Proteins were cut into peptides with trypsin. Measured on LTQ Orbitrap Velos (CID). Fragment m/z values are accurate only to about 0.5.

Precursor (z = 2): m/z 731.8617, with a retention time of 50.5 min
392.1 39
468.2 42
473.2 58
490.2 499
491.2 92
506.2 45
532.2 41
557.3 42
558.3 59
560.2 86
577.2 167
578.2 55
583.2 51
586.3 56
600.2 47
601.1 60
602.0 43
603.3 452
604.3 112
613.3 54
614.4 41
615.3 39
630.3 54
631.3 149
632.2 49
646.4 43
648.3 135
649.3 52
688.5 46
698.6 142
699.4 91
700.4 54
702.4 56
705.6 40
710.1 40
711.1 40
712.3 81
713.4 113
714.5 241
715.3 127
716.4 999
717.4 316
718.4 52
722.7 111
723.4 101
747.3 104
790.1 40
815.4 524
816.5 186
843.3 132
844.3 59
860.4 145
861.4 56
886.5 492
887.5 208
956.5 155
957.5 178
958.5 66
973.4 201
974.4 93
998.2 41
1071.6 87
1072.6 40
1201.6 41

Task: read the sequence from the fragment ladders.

The uncharged mass of the precursor at m/z 731.8617 (2+) is 1461.709 Da.

y series, C-terminal end first, starting from the mass of water plus a proton (19.018):
y 490.2: +471.2 = a gap, not read here
y 603.3: +113.1 = L/I
y 716.4: +113.1 = L/I
y 815.4: +99.0 = V
y 886.5: +71.1 = A
y 957.5: +71.0 = A
y 1071.6: +114.1 = N
Difference between MH+ and the last y ion: 391.1 = a gap, not read here

b-ion ladder, read starting at the N-terminus, from a single proton (1.007):
b 392.1: +391.1 = a gap, not read here
b 506.2: +114.1 = N
b 577.2: +71.0 = A
b 648.3: +71.1 = A
b 747.3: +99.0 = V
b 860.4: +113.1 = L/I
b 973.4: +113.0 = L/I
b 1201.6: +228.2 = maybe D + L/I, or E + V, or M + P, or N + N; order not shown
Step from the last b ion to MH+ less water: 243.1 = maybe D + K/Q, or E + N, or G + W, or R + S; order not shown

That gives {391.1}NAAVLL{228.2}{243.1}; these steps do not settle the rest. I and L are not distinguished.

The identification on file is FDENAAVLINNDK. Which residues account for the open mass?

The gap of 391.1 is FDE, calculated 391.138.
The gap of 228.2 is NN, calculated 228.086.
The gap of 243.1 is DK, calculated 243.122.
Calculated mass 1461.710 Da; observed 1461.709 Da.

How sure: 99%
Peak labels: b3 at 392.1, y4-NH3 at 473.2, y4 at 490.2, y4 isotope at 491.2, b4 at 506.2, b5-NH3 at 560.2, b5 at 577.2, b5 isotope at 578.2, y5-NH3 at 586.3, y5 at 603.3, y5 isotope at 604.3, b6-H2O at 630.3, b6-NH3 at 631.3, b6-NH3 isotope at 632.2, b6 at 648.3, b6 isotope at 649.3, y6 at 716.4, y6 isotope at 717.4, p-H2O 2+ at 722.7, b7 at 747.3, y7 at 815.4, y7 isotope at 816.5, b8-NH3 at 843.3, b8-NH3 isotope at 844.3, b8 at 860.4, b8 isotope at 861.4, y8 at 886.5, y8 isotope at 887.5, b9-NH3 at 956.5, y9 at 957.5, y9 isotope at 958.5, b9 at 973.4, b9 isotope at 974.4, y10 at 1071.6, y10 isotope at 1072.6, b11 at 1201.6